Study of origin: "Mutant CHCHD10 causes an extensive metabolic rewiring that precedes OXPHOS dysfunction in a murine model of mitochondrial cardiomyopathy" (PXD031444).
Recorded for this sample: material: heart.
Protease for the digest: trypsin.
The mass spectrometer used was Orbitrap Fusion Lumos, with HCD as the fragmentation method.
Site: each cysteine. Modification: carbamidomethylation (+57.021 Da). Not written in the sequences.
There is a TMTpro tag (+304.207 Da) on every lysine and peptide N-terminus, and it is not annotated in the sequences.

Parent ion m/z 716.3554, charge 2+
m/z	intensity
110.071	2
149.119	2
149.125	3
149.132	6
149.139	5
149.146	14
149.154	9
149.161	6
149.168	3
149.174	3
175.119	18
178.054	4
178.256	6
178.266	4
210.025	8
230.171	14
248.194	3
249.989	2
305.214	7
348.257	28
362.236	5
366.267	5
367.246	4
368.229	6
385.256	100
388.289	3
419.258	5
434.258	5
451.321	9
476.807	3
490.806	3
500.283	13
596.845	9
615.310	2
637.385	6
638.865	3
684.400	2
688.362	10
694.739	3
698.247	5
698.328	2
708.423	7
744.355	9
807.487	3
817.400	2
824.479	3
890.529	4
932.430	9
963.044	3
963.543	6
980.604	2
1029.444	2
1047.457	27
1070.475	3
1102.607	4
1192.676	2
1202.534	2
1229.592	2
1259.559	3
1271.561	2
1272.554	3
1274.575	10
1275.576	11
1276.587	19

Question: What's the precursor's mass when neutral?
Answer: From (m/z − 1.00728) × 2 we get 1430.696 Da.

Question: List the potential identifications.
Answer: GGPGDEDDPLR - 99%

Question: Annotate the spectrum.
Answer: 175.119 y1, 305.214 cleaved tag, 362.236 b1, 367.246 y3-18, 368.229 y3-17, 385.256 y3, 419.258 b2, 500.283 y4, 615.310 y5, 688.362 b5, 744.355 y6, 817.400 b6, 932.430 b7, 1029.444 b8-18, 1047.457 b8, 1070.475 y10

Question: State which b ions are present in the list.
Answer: b1, b2, b5, b6, b7 and b8.

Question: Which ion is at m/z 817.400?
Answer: The peak at m/z 817.400 comes from b6, that is, the first 6 residues (GGPGDE), charge 1+.